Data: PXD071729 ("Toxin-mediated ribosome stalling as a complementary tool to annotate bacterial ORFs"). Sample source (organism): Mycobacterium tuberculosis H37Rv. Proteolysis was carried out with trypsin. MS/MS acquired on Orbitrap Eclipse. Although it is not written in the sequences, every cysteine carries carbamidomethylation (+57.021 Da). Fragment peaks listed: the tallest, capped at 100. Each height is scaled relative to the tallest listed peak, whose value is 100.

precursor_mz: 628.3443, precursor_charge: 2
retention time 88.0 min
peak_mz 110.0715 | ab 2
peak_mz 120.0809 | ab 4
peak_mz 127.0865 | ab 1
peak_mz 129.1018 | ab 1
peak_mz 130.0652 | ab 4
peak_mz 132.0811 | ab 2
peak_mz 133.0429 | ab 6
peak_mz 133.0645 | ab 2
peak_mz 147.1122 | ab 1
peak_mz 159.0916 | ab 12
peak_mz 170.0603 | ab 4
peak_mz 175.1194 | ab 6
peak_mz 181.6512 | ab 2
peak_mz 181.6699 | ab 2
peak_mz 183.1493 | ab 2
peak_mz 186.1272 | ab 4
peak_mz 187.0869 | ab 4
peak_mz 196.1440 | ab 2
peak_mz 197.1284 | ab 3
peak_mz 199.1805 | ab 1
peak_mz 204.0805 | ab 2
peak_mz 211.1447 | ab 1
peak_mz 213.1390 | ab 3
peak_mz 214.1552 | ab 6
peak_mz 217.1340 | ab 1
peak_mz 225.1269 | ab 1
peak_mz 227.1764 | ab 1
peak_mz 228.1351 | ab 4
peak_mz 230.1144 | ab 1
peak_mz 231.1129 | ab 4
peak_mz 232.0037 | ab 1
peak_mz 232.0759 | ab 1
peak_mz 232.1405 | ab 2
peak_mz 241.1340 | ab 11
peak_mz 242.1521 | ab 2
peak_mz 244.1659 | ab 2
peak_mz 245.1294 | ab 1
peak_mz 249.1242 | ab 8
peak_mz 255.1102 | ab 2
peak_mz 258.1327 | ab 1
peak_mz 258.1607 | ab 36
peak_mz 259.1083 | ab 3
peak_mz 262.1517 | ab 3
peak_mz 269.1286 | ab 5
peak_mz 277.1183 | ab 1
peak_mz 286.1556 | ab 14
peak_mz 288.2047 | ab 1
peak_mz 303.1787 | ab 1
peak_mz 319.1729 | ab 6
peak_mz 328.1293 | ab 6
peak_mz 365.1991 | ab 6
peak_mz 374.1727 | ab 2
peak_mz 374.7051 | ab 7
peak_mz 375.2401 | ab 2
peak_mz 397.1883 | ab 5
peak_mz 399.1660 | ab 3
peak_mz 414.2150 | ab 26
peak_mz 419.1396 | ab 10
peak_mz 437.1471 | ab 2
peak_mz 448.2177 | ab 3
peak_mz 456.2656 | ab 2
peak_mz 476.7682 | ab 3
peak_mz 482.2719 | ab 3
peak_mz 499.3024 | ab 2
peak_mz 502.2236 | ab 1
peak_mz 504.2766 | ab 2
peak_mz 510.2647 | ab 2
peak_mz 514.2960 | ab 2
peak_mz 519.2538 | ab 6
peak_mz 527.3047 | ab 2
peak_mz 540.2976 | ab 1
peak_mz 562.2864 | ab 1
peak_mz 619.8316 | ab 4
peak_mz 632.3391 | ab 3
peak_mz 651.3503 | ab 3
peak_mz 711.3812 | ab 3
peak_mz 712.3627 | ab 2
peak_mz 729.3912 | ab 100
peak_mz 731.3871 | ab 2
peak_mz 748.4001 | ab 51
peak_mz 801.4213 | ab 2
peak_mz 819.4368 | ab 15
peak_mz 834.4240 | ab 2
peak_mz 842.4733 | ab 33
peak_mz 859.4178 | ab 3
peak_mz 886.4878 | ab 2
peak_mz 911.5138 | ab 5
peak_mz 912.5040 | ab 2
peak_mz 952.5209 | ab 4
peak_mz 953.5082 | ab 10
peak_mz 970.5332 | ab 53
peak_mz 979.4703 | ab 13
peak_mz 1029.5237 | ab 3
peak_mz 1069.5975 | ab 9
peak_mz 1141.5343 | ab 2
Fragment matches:
y1 175.1194
y2 262.1517
y3 319.1729
y4 448.2177
y5 519.2538
y6 632.3391
y7 729.3912
y7²⁺ 365.1991
y8 842.4733
y9 970.5332
y10 1069.5975
b2 286.1556
b3 414.2150
b4 527.3047
y5-NH3 502.2236
y7-H2O 711.3812
y7-NH3 712.3627
y9-H2O 952.5209
y9-NH3 953.5082
y9-H2O²⁺ 476.7682
b3-NH3 397.1883
a2 258.1607
a4 499.3024
parent-NH3²⁺ 619.8316
internal LP-CO 183.1493
internal LP 211.1447
internal QL-CO 214.1552
internal VQ 228.1351
internal QL 242.1521
imm(W) 159.0916
Leading candidate: WVQLPLAEGSR (99%)
Formula: C57H90N16O16; Calculated monoisotopic mass: 1254.6721 Da; Mass error: +1.6 ppm; Matched intensity: 60%; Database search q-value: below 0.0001; Source protein: Acid phosphatase (gpm2, Q6MWZ7); Organism: Mycobacterium tuberculosis
Probably mixed in: EFCAPFELSR (2+), giving b2 277.1183, b3 437.1471, y4 504.2766, y5 651.3503, y6 748.4001, y7 819.4368, y8 979.4703